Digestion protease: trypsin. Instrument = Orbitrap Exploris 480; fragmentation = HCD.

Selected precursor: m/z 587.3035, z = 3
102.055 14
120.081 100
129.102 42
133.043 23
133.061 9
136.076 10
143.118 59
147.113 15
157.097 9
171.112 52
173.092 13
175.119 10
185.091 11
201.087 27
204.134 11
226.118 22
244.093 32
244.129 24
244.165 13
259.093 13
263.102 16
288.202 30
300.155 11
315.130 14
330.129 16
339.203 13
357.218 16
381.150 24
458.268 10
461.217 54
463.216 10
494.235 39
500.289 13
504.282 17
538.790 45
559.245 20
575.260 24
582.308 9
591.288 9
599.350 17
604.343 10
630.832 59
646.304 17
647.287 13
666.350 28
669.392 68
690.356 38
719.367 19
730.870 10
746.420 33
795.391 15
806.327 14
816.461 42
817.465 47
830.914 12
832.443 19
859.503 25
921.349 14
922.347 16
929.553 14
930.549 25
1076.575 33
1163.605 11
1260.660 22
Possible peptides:
* VAEEAPSPFLDEATRK (very high, 99%)
Theoretical neutral mass: 1758.8788 Da
Intensity explained: 40%
Cleavages seen: 11 of 15
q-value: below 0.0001
Neutral mass: 1758.889 Da
Fragment annotation:
102.055 14 = immonium E
120.081 100 = immonium F
129.102 42 = y1-H2O+
133.043 23 = ?
133.061 9 = ?
136.076 10 = ?
143.118 59 = a2+
147.113 15 = y1+
157.097 9 = ?
171.112 52 = b2+
173.092 13 = ?
175.119 10 = ?
185.091 11 = ?
201.087 27 = ?
204.134 11 = ?
226.118 22 = ?
244.093 32 = ?
244.129 24 = ?
244.165 13 = ?
259.093 13 = ?
263.102 16 = ?
288.202 30 = ?
300.155 11 = b3+
315.130 14 = ?
330.129 16 = AEE internal
339.203 13 = ?
357.218 16 = ?
381.150 24 = ?
458.268 10 = y4-NH3+
461.217 54 = ?
463.216 10 = ?
494.235 39 = ?
500.289 13 = ?
504.282 17 = ?
538.790 45 = y9++
559.245 20 = ?
575.260 24 = ?
582.308 9 = y10++
591.288 9 = ?
599.350 17 = ?
604.343 10 = y5+
630.832 59 = y11++
646.304 17 = ?
647.287 13 = ?
666.350 28 = y12++
669.392 68 = ?
690.356 38 = ?
719.367 19 = y6+
730.870 10 = y13++
746.420 33 = ?
795.391 15 = y14++
806.327 14 = ?
816.461 42 = ?
817.465 47 = ?
830.914 12 = y15++
832.443 19 = y7+
859.503 25 = ?
921.349 14 = ?
922.347 16 = ?
929.553 14 = ?
930.549 25 = ?
1076.575 33 = y9+
1163.605 11 = y10+
1260.660 22 = y11+
Apparently also in the isolation window: NEHLPVFDC[Carbamidomethyl]ANPC[Carbamidomethyl]GK, charge 3, m/z 586.59; its peaks: 204.13 -> y2+; 244.09 -> b2+; 381.15 -> b3+; 461.22 -> y4+; 494.24 -> b4+; 575.26 -> y5+; 591.29 -> b5+; 690.36 -> b6+; 806.33 -> y7+; 921.35 -> y8+